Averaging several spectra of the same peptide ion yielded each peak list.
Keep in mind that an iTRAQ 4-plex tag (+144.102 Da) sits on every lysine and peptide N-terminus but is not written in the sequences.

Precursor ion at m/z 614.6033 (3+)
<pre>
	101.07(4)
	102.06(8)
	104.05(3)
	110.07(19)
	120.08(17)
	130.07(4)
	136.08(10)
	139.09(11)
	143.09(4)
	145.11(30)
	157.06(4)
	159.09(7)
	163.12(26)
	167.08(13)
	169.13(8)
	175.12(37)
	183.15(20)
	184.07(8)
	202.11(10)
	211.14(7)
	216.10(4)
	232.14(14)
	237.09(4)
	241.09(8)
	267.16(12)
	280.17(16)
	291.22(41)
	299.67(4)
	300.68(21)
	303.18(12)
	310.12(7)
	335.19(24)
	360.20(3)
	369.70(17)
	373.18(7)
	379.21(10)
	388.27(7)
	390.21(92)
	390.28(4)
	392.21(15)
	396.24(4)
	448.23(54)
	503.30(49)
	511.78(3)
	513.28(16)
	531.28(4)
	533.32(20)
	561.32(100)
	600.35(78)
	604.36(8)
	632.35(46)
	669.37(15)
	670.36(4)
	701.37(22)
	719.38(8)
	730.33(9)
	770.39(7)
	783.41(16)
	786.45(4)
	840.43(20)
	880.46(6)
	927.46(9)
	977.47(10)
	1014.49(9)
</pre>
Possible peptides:
  SFS[+79.9663]LASSGNS[+79.9663]PISQR: 99%
Calculated mass: 1840.7880 Da | Intensity explained: 67% | Cleavages seen: 8 of 14 | Protein's organism: Mus musculus | Order taken from the database: S3-A5, S6-S10
Fragment ions: 561.32 -> b4-H3PO4; 390.21 -> y3; 600.35 -> y5; 448.23 -> b3-H3PO4; 503.30 -> y4; 632.35 -> b5-H3PO4; 175.12 -> y1; 145.11 -> cleaved tag; 335.19 -> y6-H3PO4++; 300.68 -> y5++; 183.15 -> internal-PI-CO; 840.43 -> y8-H3PO4; 120.08 -> imm. F; 783.41 -> y7-H3PO4; 669.37 -> y6-H3PO4; 392.21 -> y7-H3PO4++; 232.14 -> b1; 303.18 -> y2; 379.21 -> b2; 977.47 -> b9-H3PO4; 927.46 -> y9-H3PO4; 730.33 -> b5; 719.38 -> b6-H3PO4; 211.14 -> internal-PI; 373.18 -> y3-NH3; 101.07 -> imm. Q; 216.10 -> internal-SQ

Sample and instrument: The analysed material came from Mus musculus. MS2 fragmentation method: HCD.